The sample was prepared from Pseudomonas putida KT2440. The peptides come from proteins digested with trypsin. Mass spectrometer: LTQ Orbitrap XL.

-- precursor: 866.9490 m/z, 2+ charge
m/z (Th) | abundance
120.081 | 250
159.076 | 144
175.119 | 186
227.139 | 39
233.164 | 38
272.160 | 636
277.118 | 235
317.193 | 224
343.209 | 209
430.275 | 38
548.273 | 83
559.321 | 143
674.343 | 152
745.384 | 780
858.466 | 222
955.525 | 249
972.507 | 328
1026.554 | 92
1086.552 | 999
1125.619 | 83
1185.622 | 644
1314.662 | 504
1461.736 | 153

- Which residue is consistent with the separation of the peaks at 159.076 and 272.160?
  The peaks are 113.084 apart, matching leucine or isoleucine (L/I) with residue mass 113.084.

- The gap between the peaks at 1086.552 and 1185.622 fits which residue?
  Gap 99.070: valine (V), residue mass 99.068.

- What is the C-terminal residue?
  Arginine (R).

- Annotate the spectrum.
  120.081 is Imm-F, 159.076 is b2, 175.119 is y1, 272.160 is b3, 277.118 is internal FE, 317.193 is y3, 430.275 is y4, 548.273 is b5, 559.321 is y5, 674.343 is y6, 745.384 is y7, 858.466 is y8, 972.507 is y9, 1086.552 is y10, 1185.622 is y11, 1314.662 is y12, 1461.736 is y13

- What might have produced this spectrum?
  SALFEVNNIADEIAAR (prob. 99%)

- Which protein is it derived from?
  Histidine utilization repressor (hutC, P22773), residues 90 to 105 (shared; other genes: 4).

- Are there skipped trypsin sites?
  No missed sites.

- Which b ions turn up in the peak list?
  b2, b3 and b5.

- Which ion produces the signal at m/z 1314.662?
  m/z 1314.662: y12, the last 12 residues (EVNNIADEIAAR), charge 1+.